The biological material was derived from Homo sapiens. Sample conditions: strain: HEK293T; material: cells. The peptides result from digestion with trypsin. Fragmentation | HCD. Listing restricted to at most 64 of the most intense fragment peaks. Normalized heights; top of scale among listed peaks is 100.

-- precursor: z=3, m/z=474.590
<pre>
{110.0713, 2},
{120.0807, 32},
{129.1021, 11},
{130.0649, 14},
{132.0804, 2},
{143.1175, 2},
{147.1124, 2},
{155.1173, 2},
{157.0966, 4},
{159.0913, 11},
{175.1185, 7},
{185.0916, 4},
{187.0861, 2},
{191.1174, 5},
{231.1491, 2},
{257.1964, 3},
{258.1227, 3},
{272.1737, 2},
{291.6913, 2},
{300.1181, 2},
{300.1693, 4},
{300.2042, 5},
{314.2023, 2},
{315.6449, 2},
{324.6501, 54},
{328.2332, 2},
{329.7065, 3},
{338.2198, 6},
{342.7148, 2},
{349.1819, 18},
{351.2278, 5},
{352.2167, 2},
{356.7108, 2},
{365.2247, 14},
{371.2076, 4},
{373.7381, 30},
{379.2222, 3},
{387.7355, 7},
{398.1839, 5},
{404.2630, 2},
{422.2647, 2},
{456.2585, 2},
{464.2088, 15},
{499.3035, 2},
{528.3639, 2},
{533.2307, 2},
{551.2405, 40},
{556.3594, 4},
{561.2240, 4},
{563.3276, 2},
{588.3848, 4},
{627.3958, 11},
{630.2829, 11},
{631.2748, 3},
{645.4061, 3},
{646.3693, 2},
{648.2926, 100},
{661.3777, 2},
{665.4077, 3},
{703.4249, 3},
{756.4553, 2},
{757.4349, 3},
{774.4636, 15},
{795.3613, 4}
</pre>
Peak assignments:
* 175.1185 = y(1) +R
* 349.1819 = y(3) +SS
* 464.2088 = y(4) +D
* 551.2405 = y(5) +S
* 648.2926 = y(6) +P
* 324.6501 = y(6)++
* 795.3613 = y(7) +F
* 398.1839 = y(7)++
* 257.1964 = b(2) +KK
* 129.1021 = b(2)++
* 556.3594 = b(4) +LW
* 627.3958 = b(5) +A
* 314.2023 = b(5)++
* 774.4636 = b(6) +F
* 387.7355 = b(6)++
* 533.2307 = y(5)-H2O
* 630.2829 = y(6)-H2O
* 315.6449 = y(6)-H2O++
* 756.4553 = b(6)-H2O
* 757.4349 = b(6)-NH3
* 379.2222 = b(6)-NH3++
* 528.3639 = a(4)
* 157.0966 = int. PS-CO
* 185.0916 = int. PS
* 258.1227 = int. WA
* 272.1737 = int. LW-CO
* 300.1181 = int. PSD
* 300.1693 = int. LW
* 371.2076 = int. LWA
* 499.3035 = int. KLWA
* 120.0807 = Imm-F
* 159.0913 = Imm-W
Rank 1: KKLWAFPSDSSR (prob. 99%)
Modifications: none
Molecular formula: C65H100N18O18
Monoisotopic mass: 1420.7463 Da
Share of listed intensity explained: 74%
Protein match: HMG box transcription factor BBX (BBX, Q8WY36)
Position in protein: 168-179
Protein's organism: Homo sapiens
Stretches of unproven order: L3-W4